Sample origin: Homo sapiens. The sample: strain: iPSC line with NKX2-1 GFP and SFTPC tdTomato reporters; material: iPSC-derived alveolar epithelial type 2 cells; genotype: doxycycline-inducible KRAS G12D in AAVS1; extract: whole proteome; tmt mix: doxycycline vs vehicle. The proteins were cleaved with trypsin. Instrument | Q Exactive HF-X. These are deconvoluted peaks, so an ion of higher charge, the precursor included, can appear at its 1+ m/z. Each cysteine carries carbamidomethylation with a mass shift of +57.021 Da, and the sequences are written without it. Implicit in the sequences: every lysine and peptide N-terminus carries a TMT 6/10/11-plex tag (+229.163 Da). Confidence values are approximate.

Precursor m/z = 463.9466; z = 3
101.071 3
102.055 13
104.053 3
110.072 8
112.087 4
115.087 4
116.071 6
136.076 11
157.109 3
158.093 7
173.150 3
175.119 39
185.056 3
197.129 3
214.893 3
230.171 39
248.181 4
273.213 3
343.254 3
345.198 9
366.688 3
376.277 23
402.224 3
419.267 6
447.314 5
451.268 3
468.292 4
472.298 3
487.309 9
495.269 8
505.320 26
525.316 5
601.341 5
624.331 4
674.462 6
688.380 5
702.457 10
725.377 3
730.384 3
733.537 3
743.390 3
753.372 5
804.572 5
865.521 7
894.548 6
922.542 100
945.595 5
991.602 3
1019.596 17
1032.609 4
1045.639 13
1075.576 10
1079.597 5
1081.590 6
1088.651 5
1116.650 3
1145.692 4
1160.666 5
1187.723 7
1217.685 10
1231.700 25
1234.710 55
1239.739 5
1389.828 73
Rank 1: DKYGPPVR
Confidence: 99%
Calculated mass: 1388.8182 Da; Precursor mass error: -0.2 ppm; Bonds covered: 7 of 7; Protein match: Serine/arginine-rich splicing factor 6 (SRSF6, Q13247); Taxon: Homo sapiens; Precursor neutral mass: 1388.818 Da
Fragment matches:
- 112.09: imm R-NH3
- 136.08: imm Y
- 157.11: y1-H2O
- 158.09: y1-NH3
- 175.12: y1
- 230.17: cleaved tag
- 345.20: b1
- 451.27: y4-NH3
- 468.29: y4
- 525.32: y5
- 674.46: a2
- 688.38: y6
- 702.46: b2
- 865.52: b3
- 894.55: a4
- 922.54: b4
- 991.60: a5
- 1019.60: b5
- 1045.64: y7
- 1088.65: a6
- 1116.65: b6
- 1389.83: precursor